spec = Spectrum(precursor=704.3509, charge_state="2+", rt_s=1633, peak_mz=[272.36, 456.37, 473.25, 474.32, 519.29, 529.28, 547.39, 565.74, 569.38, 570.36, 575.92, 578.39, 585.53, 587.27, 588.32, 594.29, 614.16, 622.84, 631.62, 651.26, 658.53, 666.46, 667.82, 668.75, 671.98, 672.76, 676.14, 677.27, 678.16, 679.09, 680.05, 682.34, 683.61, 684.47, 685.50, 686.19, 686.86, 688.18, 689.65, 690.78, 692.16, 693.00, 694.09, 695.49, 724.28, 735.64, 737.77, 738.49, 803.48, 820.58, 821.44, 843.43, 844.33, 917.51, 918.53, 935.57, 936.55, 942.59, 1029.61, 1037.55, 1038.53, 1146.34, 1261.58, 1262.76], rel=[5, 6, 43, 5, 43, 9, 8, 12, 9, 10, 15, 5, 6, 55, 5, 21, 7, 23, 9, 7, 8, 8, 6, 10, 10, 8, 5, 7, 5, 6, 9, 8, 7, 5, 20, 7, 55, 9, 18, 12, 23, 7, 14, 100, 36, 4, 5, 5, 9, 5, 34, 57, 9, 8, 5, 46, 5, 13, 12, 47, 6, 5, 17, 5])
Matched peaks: y2 272.36 | y6 738.49 | y9 1037.55 | y9++ 519.29 | y10++ 575.92 | p-H2O++ 695.49 | y9 iso1 1038.53
Call: SGIIPSDNQSHPR
Confidence: toss-up, 60%
Neutral mass: 1406.687 Da

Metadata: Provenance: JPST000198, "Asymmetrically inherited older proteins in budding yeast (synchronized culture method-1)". The sample was obtained from Saccharomyces cerevisiae. Protease for the digest: trypsin. The peptides were measured on LTQ Orbitrap. Expect fragment mass errors of up to 0.5 m/z.